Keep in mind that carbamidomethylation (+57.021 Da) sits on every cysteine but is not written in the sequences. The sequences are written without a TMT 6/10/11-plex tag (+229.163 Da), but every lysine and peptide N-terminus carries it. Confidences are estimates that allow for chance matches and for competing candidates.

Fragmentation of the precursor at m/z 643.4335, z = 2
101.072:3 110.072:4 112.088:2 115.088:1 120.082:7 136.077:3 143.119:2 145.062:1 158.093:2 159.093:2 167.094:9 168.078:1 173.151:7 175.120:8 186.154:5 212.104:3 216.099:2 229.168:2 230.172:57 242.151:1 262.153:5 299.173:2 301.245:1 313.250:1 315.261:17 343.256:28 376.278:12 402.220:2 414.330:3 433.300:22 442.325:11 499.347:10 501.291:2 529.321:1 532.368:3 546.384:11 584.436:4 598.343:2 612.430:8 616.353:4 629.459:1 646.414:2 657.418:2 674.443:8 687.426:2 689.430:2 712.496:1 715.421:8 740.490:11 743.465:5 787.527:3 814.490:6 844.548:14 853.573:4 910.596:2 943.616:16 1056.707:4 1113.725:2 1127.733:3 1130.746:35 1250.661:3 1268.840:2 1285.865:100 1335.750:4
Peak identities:
* 376.278 = y1 +K
* 433.300 = y2 +G
* 546.384 = y3 +L
* 674.443 = y4 +Q
* 787.527 = y5 +L
* 844.548 = y6 +G
* 943.616 = y7 +V
* 343.256 = b1 +I
* 442.325 = b2 +V
* 499.347 = b3 +G
* 612.430 = b4 +L
* 740.490 = b5 +Q
* 853.573 = b6 +L
* 910.596 = b7 +G
* 657.418 = y4-NH3
* 315.261 = a1
* 414.330 = a2
* 584.436 = a4
* 712.496 = a5
* 1285.865 = parent
* 299.173 = int(GLQ)
* 101.072 = imm. Q
* 230.172 = tag ion
What it could be:
- IVGLQLGK	99%
Modifications: only the fixed ones; Formula: C54[13C]8H110N12[15N]2O14; Monoisotopic mass: 1284.8535 Da; Precursor error: -0.8 ppm; Explained intensity: 68%; Cleavages seen: 7 of 7; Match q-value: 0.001; Source protein: Probable extra-cytoplasmic solute receptor (H16_B0202, Q0K4S1); Protein positions: 61-68; Taxon: Cupriavidus necator; Residues the ladder does not order: none

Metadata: The sample analysed here came from Cupriavidus necator H16. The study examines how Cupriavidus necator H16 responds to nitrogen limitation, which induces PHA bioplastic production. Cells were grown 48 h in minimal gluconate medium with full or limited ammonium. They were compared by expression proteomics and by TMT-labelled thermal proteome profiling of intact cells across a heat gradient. The sample: strain: H16; material: cells. Enzymatic digestion was performed using trypsin. The data come from Q Exactive. The peak lists were processed by MaxQuant, which moves fragments of known charge to their 1+ m/z.